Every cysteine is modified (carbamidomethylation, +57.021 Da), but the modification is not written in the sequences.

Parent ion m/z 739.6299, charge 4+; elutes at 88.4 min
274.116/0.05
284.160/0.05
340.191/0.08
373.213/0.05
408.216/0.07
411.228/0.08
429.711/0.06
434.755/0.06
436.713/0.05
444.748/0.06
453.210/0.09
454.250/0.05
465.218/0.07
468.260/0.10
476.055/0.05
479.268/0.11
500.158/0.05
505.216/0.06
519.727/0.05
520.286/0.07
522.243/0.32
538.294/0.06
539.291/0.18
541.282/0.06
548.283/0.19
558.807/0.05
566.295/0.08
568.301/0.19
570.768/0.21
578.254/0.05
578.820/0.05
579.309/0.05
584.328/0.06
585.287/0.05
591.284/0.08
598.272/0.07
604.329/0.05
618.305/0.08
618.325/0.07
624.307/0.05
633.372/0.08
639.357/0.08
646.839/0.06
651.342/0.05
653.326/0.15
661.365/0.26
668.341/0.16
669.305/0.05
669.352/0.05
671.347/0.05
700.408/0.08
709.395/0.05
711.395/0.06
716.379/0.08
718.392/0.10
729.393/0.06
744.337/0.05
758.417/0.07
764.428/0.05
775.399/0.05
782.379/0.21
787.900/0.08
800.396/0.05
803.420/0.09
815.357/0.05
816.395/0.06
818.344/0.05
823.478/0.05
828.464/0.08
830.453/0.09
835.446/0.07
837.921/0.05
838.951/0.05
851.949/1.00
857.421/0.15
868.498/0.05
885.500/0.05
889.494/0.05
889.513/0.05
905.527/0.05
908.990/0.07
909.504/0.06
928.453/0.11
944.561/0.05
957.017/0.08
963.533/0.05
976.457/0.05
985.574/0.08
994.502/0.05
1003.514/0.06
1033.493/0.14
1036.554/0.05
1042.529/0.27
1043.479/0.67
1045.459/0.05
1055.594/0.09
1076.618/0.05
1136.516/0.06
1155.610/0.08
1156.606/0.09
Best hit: DLSHLSFGADPLPEIAHIGLGFEAPSHK (almost certain)
Molecular formula: C135H203N35O40; Monoisotopic mass: 2954.4927 Da; Share of listed intensity explained: 53%; Cleavages seen: 17 of 27; Stretches of unproven order: D1-H4, E14-A16, G19-L20, G21-F22, P25-K28
Annotated peaks: 468.260 = y4 | 539.291 = y5 | 668.341 = y6 | 436.713 = y8++ | 1042.529 = y10 | 1155.610 = y11 | 646.839 = y12++ | 803.420 = y15++ | 851.949 = y16++ | 568.301 = y16+++ | 957.017 = y18++ | 453.210 = b4 | 566.295 = b5 | 653.326 = b6 | 800.396 = b7 | 857.421 = b8 | 928.453 = b9 | 1043.479 = b10 | 522.243 = b10++ | 570.768 = b11++ | 548.283 = b5-H2O | 782.379 = b7-H2O | 618.305 = b12-H2O++ | 787.900 = b15-H2O++ | 661.365 = int(PEIAHI) | 1156.606 = y11 isotope

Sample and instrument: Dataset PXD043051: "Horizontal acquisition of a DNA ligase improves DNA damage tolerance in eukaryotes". The sample was obtained from Adineta vaga. The sample: material: whole animal soluble protein extract. Protease: trypsin. Analysis was carried out on timsTOF Pro.